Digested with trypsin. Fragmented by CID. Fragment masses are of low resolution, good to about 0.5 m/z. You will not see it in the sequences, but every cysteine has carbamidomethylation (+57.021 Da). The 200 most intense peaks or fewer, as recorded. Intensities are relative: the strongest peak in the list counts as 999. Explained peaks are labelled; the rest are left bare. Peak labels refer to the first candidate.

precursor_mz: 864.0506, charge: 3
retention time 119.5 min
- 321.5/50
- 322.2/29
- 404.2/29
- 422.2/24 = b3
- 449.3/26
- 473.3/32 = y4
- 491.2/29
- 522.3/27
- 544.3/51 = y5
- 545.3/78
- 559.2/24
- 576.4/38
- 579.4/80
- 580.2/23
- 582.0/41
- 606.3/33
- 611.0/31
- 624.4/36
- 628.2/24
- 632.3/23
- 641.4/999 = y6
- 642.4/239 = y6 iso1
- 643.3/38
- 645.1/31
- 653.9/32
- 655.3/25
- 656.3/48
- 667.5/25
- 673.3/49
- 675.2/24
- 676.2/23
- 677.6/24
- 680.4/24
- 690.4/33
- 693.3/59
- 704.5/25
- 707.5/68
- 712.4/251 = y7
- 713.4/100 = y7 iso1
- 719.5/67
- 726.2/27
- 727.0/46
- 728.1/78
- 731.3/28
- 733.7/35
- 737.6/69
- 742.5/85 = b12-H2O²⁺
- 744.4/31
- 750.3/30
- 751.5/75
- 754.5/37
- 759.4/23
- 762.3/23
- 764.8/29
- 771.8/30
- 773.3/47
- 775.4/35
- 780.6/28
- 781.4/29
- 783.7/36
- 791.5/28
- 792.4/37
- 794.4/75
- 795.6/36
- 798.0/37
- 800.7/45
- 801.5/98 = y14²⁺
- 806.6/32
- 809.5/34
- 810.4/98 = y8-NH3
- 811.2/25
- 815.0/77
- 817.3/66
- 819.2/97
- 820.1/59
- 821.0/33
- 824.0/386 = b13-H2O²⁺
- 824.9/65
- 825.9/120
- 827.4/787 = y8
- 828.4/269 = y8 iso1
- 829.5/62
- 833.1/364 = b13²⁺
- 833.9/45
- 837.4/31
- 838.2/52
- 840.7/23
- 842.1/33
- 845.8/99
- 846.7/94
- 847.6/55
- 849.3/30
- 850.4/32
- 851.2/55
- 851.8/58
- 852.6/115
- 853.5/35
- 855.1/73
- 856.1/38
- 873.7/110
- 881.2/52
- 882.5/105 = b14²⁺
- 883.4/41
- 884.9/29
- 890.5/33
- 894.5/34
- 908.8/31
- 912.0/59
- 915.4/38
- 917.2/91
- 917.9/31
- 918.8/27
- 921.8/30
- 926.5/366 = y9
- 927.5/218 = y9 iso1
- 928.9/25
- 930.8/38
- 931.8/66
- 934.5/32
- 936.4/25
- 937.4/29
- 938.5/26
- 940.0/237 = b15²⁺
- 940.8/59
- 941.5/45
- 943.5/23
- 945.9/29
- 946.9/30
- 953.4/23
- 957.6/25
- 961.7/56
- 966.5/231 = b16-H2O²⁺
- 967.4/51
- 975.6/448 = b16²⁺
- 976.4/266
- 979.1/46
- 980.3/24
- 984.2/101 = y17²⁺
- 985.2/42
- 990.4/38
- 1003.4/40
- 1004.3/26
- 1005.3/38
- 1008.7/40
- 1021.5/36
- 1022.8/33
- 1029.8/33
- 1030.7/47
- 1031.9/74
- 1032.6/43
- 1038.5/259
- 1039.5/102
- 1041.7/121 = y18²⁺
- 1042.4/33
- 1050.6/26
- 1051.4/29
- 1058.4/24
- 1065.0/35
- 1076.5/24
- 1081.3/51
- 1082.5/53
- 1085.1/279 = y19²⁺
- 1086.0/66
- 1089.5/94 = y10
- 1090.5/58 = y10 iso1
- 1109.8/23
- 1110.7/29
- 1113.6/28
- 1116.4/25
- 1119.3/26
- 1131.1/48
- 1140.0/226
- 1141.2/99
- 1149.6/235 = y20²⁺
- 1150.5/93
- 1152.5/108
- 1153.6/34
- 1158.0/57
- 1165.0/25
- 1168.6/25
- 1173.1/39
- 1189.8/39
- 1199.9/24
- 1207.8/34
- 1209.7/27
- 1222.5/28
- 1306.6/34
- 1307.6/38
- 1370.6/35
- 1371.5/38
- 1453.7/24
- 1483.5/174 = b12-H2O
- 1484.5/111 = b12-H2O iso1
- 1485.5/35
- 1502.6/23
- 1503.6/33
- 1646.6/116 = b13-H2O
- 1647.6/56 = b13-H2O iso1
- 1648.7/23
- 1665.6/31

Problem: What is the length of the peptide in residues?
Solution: Peptide length = 22 residues.

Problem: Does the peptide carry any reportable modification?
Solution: Modifications to report: none.

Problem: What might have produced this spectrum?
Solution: EYESDSYDFHDLYVDAPANIAR
Chance of being right: 0.99

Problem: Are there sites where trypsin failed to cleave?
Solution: Missed sites: 0.